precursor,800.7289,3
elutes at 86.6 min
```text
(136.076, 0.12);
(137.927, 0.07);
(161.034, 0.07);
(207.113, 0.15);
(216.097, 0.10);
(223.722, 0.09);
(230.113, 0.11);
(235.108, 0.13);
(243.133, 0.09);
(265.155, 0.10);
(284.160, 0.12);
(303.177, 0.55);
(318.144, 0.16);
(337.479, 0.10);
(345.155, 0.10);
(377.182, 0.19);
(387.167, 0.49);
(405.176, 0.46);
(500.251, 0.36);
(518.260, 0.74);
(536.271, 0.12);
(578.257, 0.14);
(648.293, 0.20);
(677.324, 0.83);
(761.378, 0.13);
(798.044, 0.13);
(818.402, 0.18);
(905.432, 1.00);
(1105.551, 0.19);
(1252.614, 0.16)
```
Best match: [Carbamidomethyl]-ASFTNVIETQFTVSGLTEDQR
Match probability: 70%
Identified fragments: internal SF-CO = 207.113 | b2 = 216.097 | internal TQ = 230.113 | internal SF = 235.108 | internal IE = 243.133 | y2 = 303.177 | b3-H2O = 345.155 | internal TQF = 377.182 | b5 = 578.257 | y5 = 648.293 | b6 = 677.324 | y6 = 761.378 | y7 = 818.402 | y8 = 905.432 | y10 = 1105.551 | y11 = 1252.614

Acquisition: The sample derives from Mus musculus. Cleaved with trypsin. Data acquired on Q Exactive.